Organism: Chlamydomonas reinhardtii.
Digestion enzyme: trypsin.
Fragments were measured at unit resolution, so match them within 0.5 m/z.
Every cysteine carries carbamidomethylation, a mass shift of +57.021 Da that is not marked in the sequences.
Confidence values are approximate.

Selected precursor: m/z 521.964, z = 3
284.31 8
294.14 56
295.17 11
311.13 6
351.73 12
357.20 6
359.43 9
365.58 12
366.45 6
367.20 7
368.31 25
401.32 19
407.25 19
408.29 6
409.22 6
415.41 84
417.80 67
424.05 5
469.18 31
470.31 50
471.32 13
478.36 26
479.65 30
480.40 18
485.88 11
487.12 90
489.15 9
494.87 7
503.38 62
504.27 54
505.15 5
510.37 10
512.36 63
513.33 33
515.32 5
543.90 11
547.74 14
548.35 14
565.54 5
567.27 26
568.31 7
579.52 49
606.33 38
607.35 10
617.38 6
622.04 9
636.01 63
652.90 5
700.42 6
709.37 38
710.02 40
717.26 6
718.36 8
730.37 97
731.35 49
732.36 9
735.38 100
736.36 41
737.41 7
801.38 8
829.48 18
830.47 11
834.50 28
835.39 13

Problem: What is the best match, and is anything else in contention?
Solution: KEVLPYVEQALFK
Confidence: 0.99

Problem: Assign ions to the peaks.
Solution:
* 284.31 = b5++
* 294.14 = y2
* 357.20 = b3
* 368.31 = y6++
* 407.25 = y3
* 408.29 = y3 isotope
* 415.41 = b7++
* 417.80 = y7++
* 470.31 = b4
* 471.32 = b4 isotope
* 478.36 = y4
* 479.65 = b8++
* 543.90 = b9++
* 547.74 = y9++
* 567.27 = b5
* 568.31 = b5 isotope
* 579.52 = b10++
* 606.33 = y5
* 607.35 = y5 isotope
* 636.01 = b11++
* 700.42 = b12-H2O++
* 709.37 = b12++
* 718.36 = y12++ or y6-NH3
* 730.37 = b6
* 731.35 = b6 isotope
* 735.38 = y6
* 736.36 = y6 isotope
* 829.48 = b7
* 830.47 = b7 isotope
* 834.50 = y7
* 835.39 = y7 isotope

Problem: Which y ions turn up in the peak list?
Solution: y2, y3, y4, y5, y6, y7 and y9.

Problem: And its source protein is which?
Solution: Uncharacterized protein (CHLRE_07g352850v5, A8IUC3), residues 58 to 70.